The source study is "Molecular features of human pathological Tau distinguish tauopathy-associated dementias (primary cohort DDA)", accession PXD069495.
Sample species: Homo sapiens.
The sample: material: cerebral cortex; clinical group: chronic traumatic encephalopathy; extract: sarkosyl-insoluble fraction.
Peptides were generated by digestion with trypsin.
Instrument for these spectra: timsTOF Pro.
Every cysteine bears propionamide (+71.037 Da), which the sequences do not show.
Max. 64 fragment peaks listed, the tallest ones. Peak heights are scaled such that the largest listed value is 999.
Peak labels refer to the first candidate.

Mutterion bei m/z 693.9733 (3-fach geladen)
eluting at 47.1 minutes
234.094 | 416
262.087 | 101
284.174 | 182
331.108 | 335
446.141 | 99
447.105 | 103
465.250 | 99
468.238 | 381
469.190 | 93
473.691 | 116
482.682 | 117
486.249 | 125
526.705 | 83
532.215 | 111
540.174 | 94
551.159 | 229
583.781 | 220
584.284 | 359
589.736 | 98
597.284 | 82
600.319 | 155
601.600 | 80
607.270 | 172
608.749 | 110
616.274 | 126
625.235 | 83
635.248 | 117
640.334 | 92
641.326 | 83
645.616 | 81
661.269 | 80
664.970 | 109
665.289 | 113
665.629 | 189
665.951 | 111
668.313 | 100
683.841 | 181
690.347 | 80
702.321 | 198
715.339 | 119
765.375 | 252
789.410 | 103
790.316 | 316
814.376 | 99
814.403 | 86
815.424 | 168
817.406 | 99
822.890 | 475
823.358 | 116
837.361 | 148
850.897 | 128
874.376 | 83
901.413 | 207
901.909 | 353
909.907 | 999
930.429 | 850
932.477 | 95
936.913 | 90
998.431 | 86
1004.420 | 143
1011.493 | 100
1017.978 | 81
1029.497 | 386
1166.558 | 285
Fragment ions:
mz,ion
234.094,a2
262.087,b2
284.174,y2
468.238,y3-H2O
486.249,y3
540.174,internal CDYS
551.159,b4
583.781,y9²⁺
597.284,y4-H2O
640.334,y10²⁺
683.841,y11²⁺
702.321,y5
765.375,y12²⁺
814.376,y13-NH3²⁺
822.890,y13²⁺
901.413,y14-NH3²⁺
901.909,y14-NH3²⁺ iso1
909.907,y14²⁺
930.429,y7
1011.493,y8-H2O
1029.497,y8
1166.558,y9
Candidates, best first: {"SCCDYSLHVDISEW(ox)HK": "90%"}
Mods: oxidation on W14; Matched intensity: 55%; Bond coverage: 11 of 15; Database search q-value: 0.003; From protein: Dihydropyrimidinase-related protein 2 (DPYSL2, Q16555); Residues: 131-146; Protein's organism: Homo sapiens